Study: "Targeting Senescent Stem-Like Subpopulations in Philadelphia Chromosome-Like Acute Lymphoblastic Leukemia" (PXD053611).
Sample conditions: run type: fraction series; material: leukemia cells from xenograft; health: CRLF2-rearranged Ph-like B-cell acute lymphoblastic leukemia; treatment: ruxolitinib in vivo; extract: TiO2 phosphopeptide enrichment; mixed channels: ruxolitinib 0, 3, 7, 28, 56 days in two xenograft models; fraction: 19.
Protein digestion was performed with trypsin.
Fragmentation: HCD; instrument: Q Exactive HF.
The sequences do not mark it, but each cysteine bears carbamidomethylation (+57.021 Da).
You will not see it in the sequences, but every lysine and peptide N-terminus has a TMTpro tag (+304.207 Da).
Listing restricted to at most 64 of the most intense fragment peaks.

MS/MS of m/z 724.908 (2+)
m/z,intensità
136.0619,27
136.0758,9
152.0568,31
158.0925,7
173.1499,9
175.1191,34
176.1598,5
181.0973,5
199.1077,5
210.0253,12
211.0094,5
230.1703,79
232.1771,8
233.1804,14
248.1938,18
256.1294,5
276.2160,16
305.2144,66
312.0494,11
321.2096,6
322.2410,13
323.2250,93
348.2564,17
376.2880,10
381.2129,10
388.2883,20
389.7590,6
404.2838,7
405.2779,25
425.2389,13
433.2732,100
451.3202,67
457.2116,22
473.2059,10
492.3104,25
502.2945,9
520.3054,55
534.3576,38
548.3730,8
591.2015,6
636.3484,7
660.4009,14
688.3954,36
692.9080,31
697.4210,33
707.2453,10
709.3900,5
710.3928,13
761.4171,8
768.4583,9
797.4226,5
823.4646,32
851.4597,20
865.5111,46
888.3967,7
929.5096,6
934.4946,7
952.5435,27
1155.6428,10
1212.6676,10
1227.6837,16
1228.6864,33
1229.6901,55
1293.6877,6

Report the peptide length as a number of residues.
The peptide is 7 residues long.

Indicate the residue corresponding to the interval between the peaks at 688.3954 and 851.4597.
The residue matching the gap of 163.0643 is tyrosine (Y), residue mass 163.0633.

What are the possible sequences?
QSPAYM(+15.99)K
How sure: 0.95

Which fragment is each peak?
{"136.0758": "Y immonium", "256.1294": "int(SPA)", "305.2144": "tag ion", "405.2779": "a1", "433.2732": "b1", "451.3202": "y1", "492.3104": "a2", "502.2945": "b2-H2O", "520.3054": "b2", "534.3576": "y2-CH4SO", "660.4009": "a4", "688.3954": "b4", "692.9080": "p-CH4SO^2", "697.4210": "y3-CH4SO", "761.4171": "y3", "768.4583": "y4-CH4SO", "823.4646": "a5", "851.4597": "b5", "865.5111": "y5-CH4SO", "929.5096": "y5", "934.4946": "b6-CH4SO", "952.5435": "y6-CH4SO"}

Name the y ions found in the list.
y1, y3 and y5.

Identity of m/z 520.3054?
The signal at m/z 520.3054 corresponds to b2, namely the first 2 residues (QS), charge 1+.

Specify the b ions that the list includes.
b1, b2, b4 and b5.